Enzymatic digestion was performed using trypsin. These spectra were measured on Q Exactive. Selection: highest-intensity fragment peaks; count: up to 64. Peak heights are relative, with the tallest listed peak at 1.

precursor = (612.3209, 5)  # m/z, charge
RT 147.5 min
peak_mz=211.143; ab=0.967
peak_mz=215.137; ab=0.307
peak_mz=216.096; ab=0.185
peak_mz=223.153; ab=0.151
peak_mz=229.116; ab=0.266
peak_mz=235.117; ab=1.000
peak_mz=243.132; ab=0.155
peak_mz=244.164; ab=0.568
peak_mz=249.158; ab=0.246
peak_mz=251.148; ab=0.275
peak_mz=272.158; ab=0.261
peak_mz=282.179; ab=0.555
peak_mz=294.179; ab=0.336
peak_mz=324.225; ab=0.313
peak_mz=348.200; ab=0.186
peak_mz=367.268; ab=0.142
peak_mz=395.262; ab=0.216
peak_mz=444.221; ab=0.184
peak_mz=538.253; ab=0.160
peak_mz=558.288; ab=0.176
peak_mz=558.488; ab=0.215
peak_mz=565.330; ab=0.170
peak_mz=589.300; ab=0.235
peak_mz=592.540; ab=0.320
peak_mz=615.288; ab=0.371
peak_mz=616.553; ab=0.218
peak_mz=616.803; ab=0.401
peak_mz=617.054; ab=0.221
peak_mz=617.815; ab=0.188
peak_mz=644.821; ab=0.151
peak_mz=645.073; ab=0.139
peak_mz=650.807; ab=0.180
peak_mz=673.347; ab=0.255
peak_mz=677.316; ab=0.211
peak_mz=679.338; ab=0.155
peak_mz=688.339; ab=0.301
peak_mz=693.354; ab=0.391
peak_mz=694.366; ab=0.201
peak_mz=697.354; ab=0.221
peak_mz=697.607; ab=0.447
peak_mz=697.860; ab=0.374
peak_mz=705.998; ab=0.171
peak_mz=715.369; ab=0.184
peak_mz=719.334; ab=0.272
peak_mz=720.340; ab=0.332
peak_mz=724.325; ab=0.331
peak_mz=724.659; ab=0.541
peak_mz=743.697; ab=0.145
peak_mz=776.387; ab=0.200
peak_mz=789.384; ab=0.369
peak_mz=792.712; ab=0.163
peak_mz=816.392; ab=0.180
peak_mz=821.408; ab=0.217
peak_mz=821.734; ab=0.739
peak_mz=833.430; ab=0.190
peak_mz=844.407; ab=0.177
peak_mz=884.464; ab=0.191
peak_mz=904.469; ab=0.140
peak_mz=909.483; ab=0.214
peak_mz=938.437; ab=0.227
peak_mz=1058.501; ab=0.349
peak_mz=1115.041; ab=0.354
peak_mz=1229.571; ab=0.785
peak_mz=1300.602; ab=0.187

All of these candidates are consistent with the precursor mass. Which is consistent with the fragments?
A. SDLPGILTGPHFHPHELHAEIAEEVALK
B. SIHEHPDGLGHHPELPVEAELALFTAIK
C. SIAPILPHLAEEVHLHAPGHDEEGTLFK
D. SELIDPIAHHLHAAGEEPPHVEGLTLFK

It is C, SIAPILPHLAEEVHLHAPGHDEEGTLFK.

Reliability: confident
Marked peaks: 244.164 is a3 | 272.158 is b3 | 282.179 is internal IAP | 294.179 is y2 | 324.225 is internal PIL | 348.200 is internal LPH | 395.262 is internal IAPI | 538.253 is y9(2+) | 565.330 is y5 | 615.288 is y11(2+) | 650.807 is y12(2+) | 677.316 is internal PHLAEE | 694.366 is y6 | 705.998 is y19(3+) | 719.334 is y13(2+) | 743.697 is y20(3+) | 789.384 is y21(3+) | 821.734 is y22(3+) | 844.407 is y15(2+) | 938.437 is y8 | 1058.501 is y19(2+) | 1115.041 is y20(2+) | 1229.571 is y11 | 1300.602 is y12